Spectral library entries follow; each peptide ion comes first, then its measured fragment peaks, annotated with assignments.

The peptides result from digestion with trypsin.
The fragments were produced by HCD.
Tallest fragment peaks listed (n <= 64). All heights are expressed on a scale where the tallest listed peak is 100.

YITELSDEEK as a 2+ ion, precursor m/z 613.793
(86.095 13) = Imm-L/I
(97.702 5)
(101.486 5)
(110.069 7)
(129.101 11) = y1-H2O
(136.074 42) = Imm-Y
(136.094 6)
(147.110 9) = y1
(150.124 7)
(178.254 13)
(231.095 15) = int TE
(249.159 84) = a2
(277.155 16) = b2
(314.123 9)
(405.227 10)
(607.252 16) = y5
(720.344 21) = y6
(809.461 38)
(849.369 15) = y7
(950.428 100) = y8
Confidence in the match: 99%